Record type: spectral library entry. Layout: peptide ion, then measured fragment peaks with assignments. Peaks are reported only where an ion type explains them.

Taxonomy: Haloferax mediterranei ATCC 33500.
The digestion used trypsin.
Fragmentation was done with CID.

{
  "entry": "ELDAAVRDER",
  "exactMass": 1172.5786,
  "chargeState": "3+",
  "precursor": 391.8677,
  "mz_array": [84.045, 86.095, 102.054, 171.112, 215.139, 225.126, 272.136, 304.161, 337.684, 340.150, 348.850, 349.181, 373.199, 402.170, 408.716, 411.186, 442.238, 466.231, 522.775, 657.333],
  "intensity_array": [265, 283, 283, 142, 549, 146, 58, 294, 86, 314, 140, 143, 157, 44, 324, 136, 36, 1000, 78, 93],
  "annotation": ["imm. E-H2O", "imm. L/I", "a1", "internal AV", "a2", "b2-H2O", "internal RD", "y2", "y5^2", "b3-H2O", "y9^3", "y9^3 13C", "y6^2", "y3-NH3", "y7^2", "b4-H2O", "internal AVRD", "y8^2", "y9^2", "y5-NH3"]
}
How sure: confident, 99%